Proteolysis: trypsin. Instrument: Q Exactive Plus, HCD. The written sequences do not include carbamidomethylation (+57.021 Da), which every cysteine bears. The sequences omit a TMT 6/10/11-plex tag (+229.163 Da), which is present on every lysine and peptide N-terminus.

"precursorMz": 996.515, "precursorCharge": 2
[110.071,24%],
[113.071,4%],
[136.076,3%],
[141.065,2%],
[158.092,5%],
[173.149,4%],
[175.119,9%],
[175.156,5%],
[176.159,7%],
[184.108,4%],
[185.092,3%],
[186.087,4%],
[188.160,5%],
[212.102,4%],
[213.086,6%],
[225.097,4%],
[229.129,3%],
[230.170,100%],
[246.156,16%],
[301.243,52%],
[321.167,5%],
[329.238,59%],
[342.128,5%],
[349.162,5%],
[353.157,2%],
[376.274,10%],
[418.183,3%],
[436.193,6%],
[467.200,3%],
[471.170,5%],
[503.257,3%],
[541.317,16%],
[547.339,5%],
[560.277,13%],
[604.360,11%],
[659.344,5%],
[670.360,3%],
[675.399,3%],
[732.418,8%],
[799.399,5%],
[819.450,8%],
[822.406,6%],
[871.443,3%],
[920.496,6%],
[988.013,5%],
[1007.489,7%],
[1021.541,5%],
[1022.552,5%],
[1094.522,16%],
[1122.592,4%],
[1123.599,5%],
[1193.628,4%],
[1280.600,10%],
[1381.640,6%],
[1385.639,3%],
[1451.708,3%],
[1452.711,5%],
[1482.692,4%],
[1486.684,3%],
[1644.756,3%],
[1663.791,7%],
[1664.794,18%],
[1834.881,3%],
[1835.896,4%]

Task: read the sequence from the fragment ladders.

The precursor at m/z 996.515 with charge 2+ has a neutral mass of 1991.015 Da.

y series (read from the C-terminus; start 19.018, water plus a proton):
y1 376.274: +357.256 = K(+229.16)
y3 547.339: +171.065 = a mass that would fit G + N
y4 604.360: +57.021 = G
y5 675.399: +71.039 = A
y6 732.418: +57.019 = G
y7 819.450: +87.032 = S
y8 920.496: +101.046 = T
y9 1021.541: +101.045 = T
y10 1122.592: +101.051 = T
y11 1193.628: +71.036 = A
y13 1451.708: +258.080 = possibly E + E
y15 1663.791: +212.083 = a mass that would fit D + P
What remains between the final y ion and the whole peptide (MH+)? 328.23 = V with the terminal +229.16

Start at 1.007 (a proton) and follow the b series from the N-terminus:
b1 329.238: +328.231 = V with the terminal +229.16
b3 541.317: +212.079 = a mass that would fit D + P
b4 670.360: +129.043 = E
b5 799.399: +129.039 = E

Result: V[gap 212.079]EEATTTSGAG[gap 171.065]K, incomplete where a mass is shown.

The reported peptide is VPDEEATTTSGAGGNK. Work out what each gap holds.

212.079 = PD (calculated 212.080)
171.065 = GN (calculated 171.064)
Its calculated mass is 1991.021 Da, and the precursor gives 1991.015.

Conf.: 99%
Fragment matches: 376.274 [y(1)], 547.339 [y(3)], 604.360 [y(4)], 675.399 [y(5)], 732.418 [y(6)], 819.450 [y(7)], 920.496 [y(8)], 1021.541 [y(9)], 1122.592 [y(10)], 1193.628 [y(11)], 1451.708 [y(13)], 1663.791 [y(15)], 329.238 [b(1)], 541.317 [b(3)], 670.360 [b(4)], 799.399 [b(5)], 301.243 [a(1)], 186.087 [GAG internal], 342.128 [PDE internal], 471.170 [PDEE internal], 230.170 [cleaved tag], 1022.552 [y(9)+i]